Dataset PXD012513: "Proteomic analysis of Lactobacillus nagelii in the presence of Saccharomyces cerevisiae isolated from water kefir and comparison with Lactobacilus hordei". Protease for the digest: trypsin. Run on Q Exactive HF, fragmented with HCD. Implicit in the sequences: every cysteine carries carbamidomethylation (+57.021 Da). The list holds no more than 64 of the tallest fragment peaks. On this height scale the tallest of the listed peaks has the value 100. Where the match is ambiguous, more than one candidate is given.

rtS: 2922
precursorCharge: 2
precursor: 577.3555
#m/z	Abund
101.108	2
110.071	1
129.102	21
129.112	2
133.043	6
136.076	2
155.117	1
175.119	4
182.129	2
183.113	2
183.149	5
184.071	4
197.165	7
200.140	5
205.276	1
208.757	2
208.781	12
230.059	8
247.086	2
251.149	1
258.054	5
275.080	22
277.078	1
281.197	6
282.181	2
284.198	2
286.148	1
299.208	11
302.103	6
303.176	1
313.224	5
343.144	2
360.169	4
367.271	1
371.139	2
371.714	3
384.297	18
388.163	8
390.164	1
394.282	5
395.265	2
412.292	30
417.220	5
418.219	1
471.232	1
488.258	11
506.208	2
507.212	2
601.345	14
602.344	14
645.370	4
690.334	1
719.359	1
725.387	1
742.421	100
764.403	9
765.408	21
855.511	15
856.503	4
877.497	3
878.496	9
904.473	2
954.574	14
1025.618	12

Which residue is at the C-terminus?
Arginine (R)

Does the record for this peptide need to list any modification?
None.

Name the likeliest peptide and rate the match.
KAVIPAAGLGTR
Chance of being right: 99%

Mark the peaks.
y1 at 175.12 | y7 at 645.37 | y8 at 742.42 | y8++ at 371.71 | y9 at 855.51 | y10 at 954.57 | y11 at 1025.62 | b2 at 200.14 | b3 at 299.21 | b4 at 412.29 | b2-H2O at 182.13 | b2-NH3 at 183.11 | b3-H2O at 281.20 | b3-NH3 at 282.18 | b4-H2O at 394.28 | b4-NH3 at 395.27 | a1 at 101.11 | a4 at 384.30 | AVI internal at 284.20 | immonium R at 129.11